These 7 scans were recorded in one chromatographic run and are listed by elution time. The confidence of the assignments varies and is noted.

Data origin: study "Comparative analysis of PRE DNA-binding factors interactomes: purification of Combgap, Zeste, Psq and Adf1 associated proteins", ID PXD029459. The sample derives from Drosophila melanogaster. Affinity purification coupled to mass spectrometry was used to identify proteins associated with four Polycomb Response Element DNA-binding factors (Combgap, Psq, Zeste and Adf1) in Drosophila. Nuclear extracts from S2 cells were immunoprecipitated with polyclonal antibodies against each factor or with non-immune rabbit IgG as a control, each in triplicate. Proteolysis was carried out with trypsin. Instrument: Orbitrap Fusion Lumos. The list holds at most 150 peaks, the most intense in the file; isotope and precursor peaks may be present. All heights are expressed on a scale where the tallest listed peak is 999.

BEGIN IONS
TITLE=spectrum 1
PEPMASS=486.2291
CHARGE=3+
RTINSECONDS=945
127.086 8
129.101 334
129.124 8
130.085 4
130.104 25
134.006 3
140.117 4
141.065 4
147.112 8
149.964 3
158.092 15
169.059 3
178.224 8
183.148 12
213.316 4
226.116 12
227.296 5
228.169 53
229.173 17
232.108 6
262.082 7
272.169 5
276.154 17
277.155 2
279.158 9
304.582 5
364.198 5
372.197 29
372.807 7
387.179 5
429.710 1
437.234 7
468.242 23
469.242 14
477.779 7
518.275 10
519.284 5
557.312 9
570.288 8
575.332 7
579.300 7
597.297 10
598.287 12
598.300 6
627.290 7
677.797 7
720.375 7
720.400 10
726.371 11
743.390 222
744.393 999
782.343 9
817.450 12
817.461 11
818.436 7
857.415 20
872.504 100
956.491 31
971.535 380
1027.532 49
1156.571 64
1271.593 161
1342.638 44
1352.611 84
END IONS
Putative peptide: NADEAVQGDERPR
Confidence: highly likely
Other possibilities: none in contention
Source protein: GH08043p (Dmel\CG3223, Q9VHX2)
Observed mass: 1455.665 Da
Peak labels: a2 (158.092), b2-NH3 (169.059), y2 (272.169), y4 2+ (279.158), y4 (557.312), y11-H2O 2+ (627.290), y7 (857.415), y8 (956.491), y9 (1027.532), y10 (1156.571), y11 (1271.593), y12 (1342.638)

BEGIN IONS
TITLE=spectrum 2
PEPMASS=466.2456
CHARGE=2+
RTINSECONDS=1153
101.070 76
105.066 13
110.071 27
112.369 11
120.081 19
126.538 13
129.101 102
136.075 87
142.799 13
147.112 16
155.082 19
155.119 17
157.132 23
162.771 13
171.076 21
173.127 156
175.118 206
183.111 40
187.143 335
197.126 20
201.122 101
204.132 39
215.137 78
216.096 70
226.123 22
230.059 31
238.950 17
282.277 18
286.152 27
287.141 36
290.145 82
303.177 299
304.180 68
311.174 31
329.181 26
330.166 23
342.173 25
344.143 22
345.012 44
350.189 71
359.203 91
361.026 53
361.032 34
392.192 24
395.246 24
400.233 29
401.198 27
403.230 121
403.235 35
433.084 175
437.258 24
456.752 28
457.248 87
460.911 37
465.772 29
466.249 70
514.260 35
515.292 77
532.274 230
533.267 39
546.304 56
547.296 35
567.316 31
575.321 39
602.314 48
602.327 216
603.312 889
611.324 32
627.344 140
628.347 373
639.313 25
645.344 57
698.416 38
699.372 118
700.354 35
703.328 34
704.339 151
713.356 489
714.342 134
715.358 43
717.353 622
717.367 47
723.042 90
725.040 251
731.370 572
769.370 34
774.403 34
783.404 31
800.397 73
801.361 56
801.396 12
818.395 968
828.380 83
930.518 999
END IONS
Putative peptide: LSQAEIDR
Confidence: almost certain
Other possibilities: none in contention
Observed mass: 930.477 Da
Peak labels: immonium Q (101.070), a2 (173.127), y1 (175.118), b2-H2O (183.111), b2 (201.122), int(SQ) (216.096), y2 (290.145), b3-H2O (311.174), b3 (329.181), y7-NH3 2+ (401.198), y3 (403.230), parent-H2O 2+ (457.248), y4-H2O (514.260), y4 (532.274), y5 (603.312), y6-H2O (713.356), y6-NH3 (714.342), y6 (731.370), y7-H2O (800.397), y7-NH3 (801.361), y7-H2O 13C (801.396), y7 (818.395)

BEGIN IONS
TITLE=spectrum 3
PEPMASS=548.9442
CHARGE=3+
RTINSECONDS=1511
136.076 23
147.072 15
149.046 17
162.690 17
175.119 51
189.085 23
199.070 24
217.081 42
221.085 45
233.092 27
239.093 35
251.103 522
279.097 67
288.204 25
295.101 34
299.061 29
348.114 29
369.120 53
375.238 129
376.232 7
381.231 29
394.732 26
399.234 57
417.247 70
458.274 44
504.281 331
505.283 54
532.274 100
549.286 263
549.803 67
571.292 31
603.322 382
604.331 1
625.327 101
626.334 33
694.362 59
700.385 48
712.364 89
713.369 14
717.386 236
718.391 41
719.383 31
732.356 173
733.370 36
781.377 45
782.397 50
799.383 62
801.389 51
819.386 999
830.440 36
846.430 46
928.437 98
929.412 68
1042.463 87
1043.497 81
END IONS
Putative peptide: ERLPESSENVESIR
Confidence: almost certain
Other possibilities: none in contention
Observed mass: 1643.811 Da
Peak labels: y1 (175.119), y2 (288.204), y3 (375.238), b3-H2O (381.231), b3 (399.234), y4 (504.281), y4 13C (505.283), b5 (625.327), b5 13C (626.334), b6-H2O (694.362), b6 (712.364), b6 13C (713.369), y6 (717.386), y6 13C (718.391), b7-H2O (781.377), b7 (799.383), y7 (846.430), b8 (928.437), b9 (1042.463)
Apparently also in the isolation window: DYSEADLER (2+), giving b2 (279.097), y3 (417.247), y4 (532.274), y6 (732.356), y7 (819.386)

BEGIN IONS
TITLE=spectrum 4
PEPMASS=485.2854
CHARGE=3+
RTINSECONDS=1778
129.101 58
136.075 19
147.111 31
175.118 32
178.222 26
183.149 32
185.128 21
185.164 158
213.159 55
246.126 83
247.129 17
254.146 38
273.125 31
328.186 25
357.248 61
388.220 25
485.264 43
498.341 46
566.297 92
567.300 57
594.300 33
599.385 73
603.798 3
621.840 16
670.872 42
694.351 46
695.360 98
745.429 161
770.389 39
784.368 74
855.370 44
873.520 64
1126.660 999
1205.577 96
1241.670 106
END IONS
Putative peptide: LVDPGVKPYQPIK
Confidence: almost certain
Other possibilities: none in contention
Source protein: Signal recognition particle 54 kDa protein (Srp54k, Q8T3P8)
Observed mass: 1452.834 Da
Peak labels: y1-H2O (129.101), immonium Y (136.075), y1 (147.111), a2 (185.164), b2 (213.159), b3 (328.186), y3 (357.248), y12 2+ (670.872), y6 (745.429), y7 (873.520), y10 (1126.660), y11 (1241.670)

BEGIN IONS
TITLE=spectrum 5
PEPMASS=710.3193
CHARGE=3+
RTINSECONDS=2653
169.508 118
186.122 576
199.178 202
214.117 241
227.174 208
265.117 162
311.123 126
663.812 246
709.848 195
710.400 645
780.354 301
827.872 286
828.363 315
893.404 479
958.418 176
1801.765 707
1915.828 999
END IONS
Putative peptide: NVNFVDDTGM(+15.99)SC(+57.02)LAHASFK
Confidence: about even
Other possibilities: none in contention
Observed mass: 2127.936 Da
Peak labels: a2 (186.122), b2 (214.117), y15 2+ (827.872), y17 2+ (958.418), y16 (1801.765), y17 (1915.828)

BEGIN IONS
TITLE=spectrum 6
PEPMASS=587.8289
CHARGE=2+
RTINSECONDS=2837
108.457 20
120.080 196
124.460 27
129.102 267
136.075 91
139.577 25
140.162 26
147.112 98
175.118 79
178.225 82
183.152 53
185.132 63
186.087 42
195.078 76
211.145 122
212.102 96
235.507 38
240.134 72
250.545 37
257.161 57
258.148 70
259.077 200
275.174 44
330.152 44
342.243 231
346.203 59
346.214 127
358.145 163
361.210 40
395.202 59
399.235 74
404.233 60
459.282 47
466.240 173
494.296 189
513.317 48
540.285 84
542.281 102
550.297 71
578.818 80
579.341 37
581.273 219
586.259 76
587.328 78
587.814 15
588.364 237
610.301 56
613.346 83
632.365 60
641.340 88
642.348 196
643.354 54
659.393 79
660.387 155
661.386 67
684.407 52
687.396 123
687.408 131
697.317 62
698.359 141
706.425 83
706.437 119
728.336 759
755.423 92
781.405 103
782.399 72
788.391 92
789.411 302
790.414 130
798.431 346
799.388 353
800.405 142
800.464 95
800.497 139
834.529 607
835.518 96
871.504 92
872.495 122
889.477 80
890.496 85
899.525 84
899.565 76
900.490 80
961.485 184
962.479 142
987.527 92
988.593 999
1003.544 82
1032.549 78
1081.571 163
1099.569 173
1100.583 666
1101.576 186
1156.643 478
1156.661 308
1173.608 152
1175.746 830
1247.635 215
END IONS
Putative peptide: QM(+15.99)VLDLIAQK
Confidence: highly likely
Other possibilities: none in contention
Source protein: EG:EG0003.2 protein (Fbgn0014870;psi protein) (Psi, O96828)
Observed mass: 1173.643 Da
Peak labels: y1-H2O (129.102), y1 (147.112), b2-CH4SO (212.102), y2-H2O (257.161), y2-NH3 (258.148), b2-NH3 (259.077), y2 (275.174), y3 (346.203), b3-NH3 (358.145), parent-H2O 2+ (578.818), y6 (687.408), b6-H2O (698.359), y7 (800.497), a8 (872.495), y8 (899.565), b8 (900.490)

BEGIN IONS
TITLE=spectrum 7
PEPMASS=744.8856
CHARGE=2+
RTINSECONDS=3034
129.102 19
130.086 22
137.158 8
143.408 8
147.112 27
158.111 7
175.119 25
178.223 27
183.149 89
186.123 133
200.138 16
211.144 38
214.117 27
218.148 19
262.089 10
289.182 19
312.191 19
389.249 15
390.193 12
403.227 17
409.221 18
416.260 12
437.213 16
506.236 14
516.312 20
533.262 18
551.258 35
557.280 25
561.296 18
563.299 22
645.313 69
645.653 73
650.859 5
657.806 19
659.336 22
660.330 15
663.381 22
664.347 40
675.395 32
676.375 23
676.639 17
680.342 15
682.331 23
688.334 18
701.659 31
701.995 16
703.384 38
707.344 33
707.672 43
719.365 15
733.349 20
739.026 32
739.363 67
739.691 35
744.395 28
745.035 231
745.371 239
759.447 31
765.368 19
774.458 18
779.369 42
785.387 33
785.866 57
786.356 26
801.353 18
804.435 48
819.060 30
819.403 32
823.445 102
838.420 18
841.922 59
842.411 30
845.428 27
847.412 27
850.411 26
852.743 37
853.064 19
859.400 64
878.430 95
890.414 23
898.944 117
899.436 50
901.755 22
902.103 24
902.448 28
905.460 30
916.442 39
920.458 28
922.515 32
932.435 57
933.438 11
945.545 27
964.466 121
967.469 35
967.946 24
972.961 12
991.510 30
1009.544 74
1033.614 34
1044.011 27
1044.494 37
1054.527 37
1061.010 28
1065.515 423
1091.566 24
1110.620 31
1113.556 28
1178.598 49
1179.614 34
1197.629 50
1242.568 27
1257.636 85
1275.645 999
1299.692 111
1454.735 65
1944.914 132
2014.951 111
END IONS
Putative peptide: NVPITC(+57.02)TWQTLR
Confidence: almost certain
Other possibilities: none in contention
Source protein: FI21236p1 (rump, Q9VHC7)
Observed mass: 1487.757 Da
Peak labels: y1 (175.119), a2 (186.123), b2 (214.117), int(PIT) (312.191), y3 (389.249), y8 2+ (533.262), y5 (703.384), y6 (804.435), y7 (964.466), y8 (1065.515), y9 (1178.598), y10-H2O (1257.636), y10 (1275.645)